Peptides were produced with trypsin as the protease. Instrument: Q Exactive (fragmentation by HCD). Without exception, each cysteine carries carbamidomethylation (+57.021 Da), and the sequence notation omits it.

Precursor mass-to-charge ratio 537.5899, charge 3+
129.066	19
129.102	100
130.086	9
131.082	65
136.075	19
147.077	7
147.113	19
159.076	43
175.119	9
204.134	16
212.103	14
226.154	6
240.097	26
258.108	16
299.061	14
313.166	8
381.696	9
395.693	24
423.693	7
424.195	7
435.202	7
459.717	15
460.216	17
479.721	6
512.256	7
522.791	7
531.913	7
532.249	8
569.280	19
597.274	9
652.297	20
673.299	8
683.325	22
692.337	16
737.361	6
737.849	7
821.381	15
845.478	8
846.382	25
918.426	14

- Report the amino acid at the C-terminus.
  Lysine, i.e. K.

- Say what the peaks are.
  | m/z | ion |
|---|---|
| 147.113 | y1 +K |
| 204.134 | y2 +G |
| 692.337 | y6 |
| 821.381 | y7 +E |
| 479.721 | y8^2 +H |
| 673.299 | y11^2 +CNI |
| 737.361 | y12^2 +K |
| 395.693 | b6^2 |
| 460.216 | b7^2 +E |
| 129.102 | y1-H2O |
| 130.086 | y1-NH3 |
| 531.913 | precursor-NH3^3 |
| 532.249 | precursor-NH3^3 M+1 |

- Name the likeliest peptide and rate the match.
  HKCNIHESWTNGK
Chance of being right: 0.99

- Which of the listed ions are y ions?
  y1, y2, y6, y7, y8, y11 and y12.